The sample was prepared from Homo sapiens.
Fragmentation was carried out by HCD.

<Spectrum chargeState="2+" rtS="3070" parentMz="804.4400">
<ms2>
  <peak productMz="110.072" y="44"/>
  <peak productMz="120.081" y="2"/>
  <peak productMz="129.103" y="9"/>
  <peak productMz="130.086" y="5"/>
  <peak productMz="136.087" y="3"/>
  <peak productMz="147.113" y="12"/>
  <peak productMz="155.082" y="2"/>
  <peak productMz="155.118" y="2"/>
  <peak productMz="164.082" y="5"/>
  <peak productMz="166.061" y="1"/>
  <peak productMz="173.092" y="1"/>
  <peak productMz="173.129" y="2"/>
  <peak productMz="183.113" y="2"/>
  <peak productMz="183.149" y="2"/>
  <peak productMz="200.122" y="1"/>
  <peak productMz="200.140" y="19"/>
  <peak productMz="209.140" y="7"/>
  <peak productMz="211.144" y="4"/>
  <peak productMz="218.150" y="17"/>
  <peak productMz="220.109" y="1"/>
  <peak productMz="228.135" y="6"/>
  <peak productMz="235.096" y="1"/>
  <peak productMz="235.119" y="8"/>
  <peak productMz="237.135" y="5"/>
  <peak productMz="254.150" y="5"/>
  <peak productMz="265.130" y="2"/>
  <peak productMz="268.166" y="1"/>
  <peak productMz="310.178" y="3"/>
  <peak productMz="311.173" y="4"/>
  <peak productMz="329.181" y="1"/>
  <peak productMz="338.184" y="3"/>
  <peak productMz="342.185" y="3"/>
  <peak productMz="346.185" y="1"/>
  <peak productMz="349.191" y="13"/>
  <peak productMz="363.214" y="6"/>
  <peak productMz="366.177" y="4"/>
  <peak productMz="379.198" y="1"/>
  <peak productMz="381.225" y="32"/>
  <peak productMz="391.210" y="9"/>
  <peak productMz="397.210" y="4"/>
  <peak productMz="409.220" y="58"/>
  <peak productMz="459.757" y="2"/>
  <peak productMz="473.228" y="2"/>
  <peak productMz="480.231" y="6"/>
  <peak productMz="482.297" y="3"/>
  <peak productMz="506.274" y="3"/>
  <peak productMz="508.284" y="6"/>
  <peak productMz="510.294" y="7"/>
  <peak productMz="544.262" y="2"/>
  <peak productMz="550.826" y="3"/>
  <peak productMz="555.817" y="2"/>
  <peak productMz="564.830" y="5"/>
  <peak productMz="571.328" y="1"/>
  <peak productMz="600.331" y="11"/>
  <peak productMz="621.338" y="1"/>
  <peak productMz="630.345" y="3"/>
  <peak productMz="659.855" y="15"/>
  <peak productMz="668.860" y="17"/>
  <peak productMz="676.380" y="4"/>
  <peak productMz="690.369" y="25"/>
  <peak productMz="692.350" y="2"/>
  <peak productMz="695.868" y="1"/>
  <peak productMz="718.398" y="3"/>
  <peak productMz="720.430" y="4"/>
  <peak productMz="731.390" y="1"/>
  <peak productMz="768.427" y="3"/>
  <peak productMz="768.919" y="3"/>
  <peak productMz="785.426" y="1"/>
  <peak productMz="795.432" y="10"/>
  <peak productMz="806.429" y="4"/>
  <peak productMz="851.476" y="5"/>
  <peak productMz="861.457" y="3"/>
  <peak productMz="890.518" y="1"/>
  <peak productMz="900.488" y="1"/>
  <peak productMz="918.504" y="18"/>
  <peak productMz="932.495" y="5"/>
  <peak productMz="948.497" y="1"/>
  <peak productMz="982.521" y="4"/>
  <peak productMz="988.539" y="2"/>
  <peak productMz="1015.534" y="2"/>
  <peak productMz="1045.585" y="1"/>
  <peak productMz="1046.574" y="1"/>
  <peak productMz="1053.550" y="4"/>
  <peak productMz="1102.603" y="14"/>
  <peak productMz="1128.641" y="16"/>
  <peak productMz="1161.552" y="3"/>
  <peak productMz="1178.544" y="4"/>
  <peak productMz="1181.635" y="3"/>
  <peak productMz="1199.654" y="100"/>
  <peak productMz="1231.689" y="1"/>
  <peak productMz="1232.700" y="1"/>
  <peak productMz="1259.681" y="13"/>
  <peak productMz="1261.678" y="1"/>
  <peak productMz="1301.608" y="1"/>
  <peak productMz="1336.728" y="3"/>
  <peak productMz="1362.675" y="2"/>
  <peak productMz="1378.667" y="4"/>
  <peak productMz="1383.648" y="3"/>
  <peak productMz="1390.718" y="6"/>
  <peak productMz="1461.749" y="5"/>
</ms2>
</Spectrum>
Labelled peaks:
- y1, 147.113
- y2, 218.150
- y3, 349.191
- y4, 480.231
- y6, 690.369
- y8, 932.495
- y9, 1045.585
- y10, 1102.603
- y11, 1199.654
- y11++, 600.331
- y12, 1336.728
- y12++, 668.860
- y13++, 718.398
- y14++, 768.919
- b2, 173.092
- b4, 409.220
- b5, 506.274
- b7, 676.380
- b9, 918.504
- b9++, 459.757
- b10++, 508.284
- b11, 1128.641
- b11++, 564.830
- b12, 1259.681
- b12++, 630.345
- b13, 1390.718
- b13++, 695.868
- b14, 1461.749
- b14++, 731.390
- y1-H2O, 129.103
- y1-NH3, 130.086
- y2-H2O, 200.140
- y11-H2O, 1181.635
- y12-H2O++, 659.855
- b2-H2O, 155.082
- b3-H2O, 254.150
- b4-H2O, 391.210
- b9-H2O, 900.488
- b11-H2O++, 555.817
- b12-H2O++, 621.338
- a4, 381.225
- a12, 1231.689
- prec-H2O++, 795.432
- int. LP-CO, 183.149
- int. VH-CO, 209.140
- int. LP, 211.144
- int. HP, 235.119
- int. VH, 237.135
- int. PGL, 268.166
- int. TVH, 338.184
- int. PLM, 342.185
- int. PGLE, 397.210
- int. PLMM, 473.228
- int. PGLEL, 510.294
- int. PLMMA, 544.262
- H immonium, 110.072
- a12 isotope, 1232.700
Putative peptide: ATVHPGLELPLMMAK - near certain
Modifications: none
Share of listed intensity explained: 83%